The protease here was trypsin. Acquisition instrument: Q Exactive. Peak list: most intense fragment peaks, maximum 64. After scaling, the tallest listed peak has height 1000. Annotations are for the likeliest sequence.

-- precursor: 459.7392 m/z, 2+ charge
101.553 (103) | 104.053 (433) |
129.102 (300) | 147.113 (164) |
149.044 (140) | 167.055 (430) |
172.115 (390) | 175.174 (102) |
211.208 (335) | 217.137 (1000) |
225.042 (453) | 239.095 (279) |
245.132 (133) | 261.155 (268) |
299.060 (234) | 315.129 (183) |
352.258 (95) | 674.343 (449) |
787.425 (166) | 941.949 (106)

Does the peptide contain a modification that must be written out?
No modifications to list.

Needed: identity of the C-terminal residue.
Lysine (K)

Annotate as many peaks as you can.
147.11 = y1 +K, 261.16 = y2 +N, 674.34 = y6, 787.43 = y7 +L, 245.13 = b2 +ML, 129.10 = y1-H2O, 217.14 = a2, 315.13 = int(DQA), 104.05 = immonium M

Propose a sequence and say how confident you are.
MLDQAVNK, 98%

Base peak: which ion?
m/z 217.137 = a2; the first 2 residues (ML), charge 1+, minus CO.

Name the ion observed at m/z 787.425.
The identity of the m/z 787.425 peak is y7: the last 7 residues (LDQAVNK), charge 1+.

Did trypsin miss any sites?
None.